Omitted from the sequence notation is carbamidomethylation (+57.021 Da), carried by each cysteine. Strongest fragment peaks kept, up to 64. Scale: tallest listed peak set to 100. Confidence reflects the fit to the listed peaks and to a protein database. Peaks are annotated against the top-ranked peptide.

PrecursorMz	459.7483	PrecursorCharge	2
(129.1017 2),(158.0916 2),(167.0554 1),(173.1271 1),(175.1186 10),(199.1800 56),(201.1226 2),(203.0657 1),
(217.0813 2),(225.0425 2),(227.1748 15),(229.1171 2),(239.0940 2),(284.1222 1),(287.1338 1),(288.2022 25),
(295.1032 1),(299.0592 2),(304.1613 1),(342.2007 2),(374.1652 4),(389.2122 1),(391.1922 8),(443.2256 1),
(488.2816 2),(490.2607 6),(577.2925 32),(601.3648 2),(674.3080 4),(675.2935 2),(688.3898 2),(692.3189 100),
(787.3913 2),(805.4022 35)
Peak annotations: {"y1": 175.1186, "y2": 304.1613, "y3": 391.1922, "y4": 490.2607, "y5": 577.2925, "y6": 692.3189, "y7": 805.4022, "b2": 227.1748, "b3": 342.2007, "y1-NH3": 158.0916, "y2-NH3": 287.1338, "y3-NH3": 374.1652, "y6-H2O": 674.3080, "y6-NH3": 675.2935, "y7-H2O": 787.3913, "a2": 199.1800, "internal-LD-CO": 201.1226, "internal-DS": 203.0657, "internal-SE": 217.0813, "internal-LD": 229.1171}
Sequences that fit:
1) ILDSVSER, probability 99%
Mods: none
Formula: C38H67N11O15
Monoisotopic mass: 917.4818 Da
Cleavages seen: 7 of 7
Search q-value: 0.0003
Protein: Uncharacterized protein (AXG93_685s1010, A0A176WGV0)
Protein positions: 394-401
Neutral mass: 917.482 Da
Residues the ladder does not order: none

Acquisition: Material from Marchantia polymorpha was analysed. Recorded for this sample: run type: fraction series; material: thallus with rhizoids; pooled conditions: Tak-1, Tak-2, Mpfer-1, Mpmri-1; extract: strong cation exchange fractionation; fraction: SCX fraction 5. Peptides were generated by digestion with trypsin. Mass spectrometer: Q Exactive Plus. Fragmentation method: HCD.